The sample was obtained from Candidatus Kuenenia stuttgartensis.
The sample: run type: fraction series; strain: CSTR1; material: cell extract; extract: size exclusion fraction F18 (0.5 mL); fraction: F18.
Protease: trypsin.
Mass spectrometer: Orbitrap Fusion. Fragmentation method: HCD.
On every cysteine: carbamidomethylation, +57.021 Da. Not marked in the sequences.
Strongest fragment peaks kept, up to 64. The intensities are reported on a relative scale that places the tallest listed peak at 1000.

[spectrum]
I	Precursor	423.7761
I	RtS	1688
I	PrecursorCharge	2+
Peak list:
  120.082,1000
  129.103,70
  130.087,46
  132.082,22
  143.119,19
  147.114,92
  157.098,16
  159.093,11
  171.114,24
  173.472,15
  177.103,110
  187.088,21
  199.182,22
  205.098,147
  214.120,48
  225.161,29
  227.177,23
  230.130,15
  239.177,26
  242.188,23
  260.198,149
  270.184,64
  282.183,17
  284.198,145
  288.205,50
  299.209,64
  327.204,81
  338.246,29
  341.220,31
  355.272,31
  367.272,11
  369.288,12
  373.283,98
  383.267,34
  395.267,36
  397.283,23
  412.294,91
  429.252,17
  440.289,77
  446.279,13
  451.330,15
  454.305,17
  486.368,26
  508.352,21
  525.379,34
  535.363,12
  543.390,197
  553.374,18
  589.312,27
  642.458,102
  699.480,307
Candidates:
  FGVGLLLK [0.99]
Formula: C42H71N9O9
Backbone bonds with an ion: 7 of 7
Order taken from the database: none
Annotated peaks: Imm-F (120.082), y1-H2O (129.103), y1-NH3 (130.087), internal-GL-CO (143.119), y1 (147.114), internal-GV (157.098), internal-GL (171.114), a2 (177.103), b2-H2O (187.088), internal-LL-CO (199.182), b2 (205.098), internal-GVG (214.120), internal-LL (227.177), y2-H2O (242.188), y2 (260.198), internal-VGL (270.184), internal-GLL (284.198), internal-GVGL (327.204), y3-H2O (355.272), y3 (373.283), internal-VGLL (383.267), internal-GLLL (397.283), y4 (486.368), y5 (543.390), y6 (642.458), y7 (699.480)